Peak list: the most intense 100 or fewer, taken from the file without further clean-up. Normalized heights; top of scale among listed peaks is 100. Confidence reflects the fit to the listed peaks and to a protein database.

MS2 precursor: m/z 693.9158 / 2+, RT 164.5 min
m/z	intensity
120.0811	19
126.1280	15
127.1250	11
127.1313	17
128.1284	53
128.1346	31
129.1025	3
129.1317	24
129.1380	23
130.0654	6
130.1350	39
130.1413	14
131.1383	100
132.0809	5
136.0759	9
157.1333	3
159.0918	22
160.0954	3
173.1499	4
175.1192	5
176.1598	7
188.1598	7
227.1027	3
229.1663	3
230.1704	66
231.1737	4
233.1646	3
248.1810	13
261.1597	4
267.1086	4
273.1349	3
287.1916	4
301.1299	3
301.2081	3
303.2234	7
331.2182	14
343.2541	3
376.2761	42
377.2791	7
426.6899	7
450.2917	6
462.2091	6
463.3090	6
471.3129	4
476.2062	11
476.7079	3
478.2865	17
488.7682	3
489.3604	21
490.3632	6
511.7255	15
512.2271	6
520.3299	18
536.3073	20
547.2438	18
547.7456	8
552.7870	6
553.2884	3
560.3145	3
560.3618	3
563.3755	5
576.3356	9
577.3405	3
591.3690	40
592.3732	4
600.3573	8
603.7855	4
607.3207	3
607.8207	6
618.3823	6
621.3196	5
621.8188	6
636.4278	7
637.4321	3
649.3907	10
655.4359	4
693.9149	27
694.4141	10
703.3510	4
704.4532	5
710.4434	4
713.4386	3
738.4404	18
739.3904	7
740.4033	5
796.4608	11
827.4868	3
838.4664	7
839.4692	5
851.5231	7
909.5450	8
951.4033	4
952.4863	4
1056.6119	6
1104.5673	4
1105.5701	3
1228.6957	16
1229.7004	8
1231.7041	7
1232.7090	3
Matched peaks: y1 (376.2761), y2 (536.3073), y3 (649.3907), y4 (796.4608), y5 (909.5450), y6 (1056.6119), b1 (331.2182), b2 (478.2865), b3 (591.3690), b4 (738.4404), b5 (851.5231), a1 (303.2234), a2 (450.2917), a3 (563.3755), a4 (710.4434), precursor^2 (693.9149), F immonium (120.0811), intact tag (230.1704), reporter (126.1280), reporter (127.1250), reporter (127.1313), reporter (128.1284), reporter (128.1346), reporter (129.1317), reporter (129.1380), reporter (130.1350), reporter (130.1413), reporter (131.1383), intact tag iso1 (231.1737), y1 iso1 (377.2791), b3 iso1 (592.3732), precursor^2 iso1 (694.4141)
Peptide call: [+229.1629]-TFLFIC[+57.0215]K[+229.1629]
How sure: 0.99
Chemical formula: C61[13C]8H109N11[15N]2O14S
Theoretical neutral mass: 1385.8147 Da
Intensity explained: 62%
Cleavages seen: 6 of 6
Neutral mass: 1385.817 Da

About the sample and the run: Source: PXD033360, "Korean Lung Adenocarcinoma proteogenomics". Organism(s): Homo sapiens. Recorded for this sample: material: lung tissue; clinical group: never-smoker lung adenocarcinoma without EGFR or ALK alteration; extract: tryptic peptides, high-pH reversed-phase fraction, global proteome; fraction: 12. Digest: trypsin. How were the spectra acquired? On Q Exactive, using HCD.